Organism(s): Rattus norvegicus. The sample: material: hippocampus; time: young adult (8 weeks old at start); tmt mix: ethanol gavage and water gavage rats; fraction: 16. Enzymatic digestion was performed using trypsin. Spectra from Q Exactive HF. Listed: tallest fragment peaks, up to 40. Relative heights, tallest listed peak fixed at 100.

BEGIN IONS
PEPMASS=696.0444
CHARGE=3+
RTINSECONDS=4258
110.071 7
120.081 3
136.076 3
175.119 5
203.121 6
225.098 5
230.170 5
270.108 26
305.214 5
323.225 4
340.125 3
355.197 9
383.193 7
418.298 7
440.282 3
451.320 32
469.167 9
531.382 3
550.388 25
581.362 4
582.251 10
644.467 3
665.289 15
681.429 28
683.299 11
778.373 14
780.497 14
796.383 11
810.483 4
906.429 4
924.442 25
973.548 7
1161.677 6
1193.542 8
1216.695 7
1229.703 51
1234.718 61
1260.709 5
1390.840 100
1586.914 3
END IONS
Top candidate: SHDEITIQPGDIVMVK[+304.2071]
Certainty: very strong, 99%
Runners-up: none
PTMs: a TMTpro tag on K16
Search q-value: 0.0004
Ions assigned:
y1: 451.320
y2: 550.388
y3: 681.429
y4: 780.497
b2: 225.098
b3: 340.125
b4: 469.167
b5: 582.251
b6: 683.299
b7: 796.383
b8: 924.442
b11: 1193.542
b6-H2O: 665.289
b7-H2O: 778.373
b8-H2O: 906.429
PGD internal: 270.108
PGDI internal: 383.193
imm. H: 110.071
tag ion: 305.214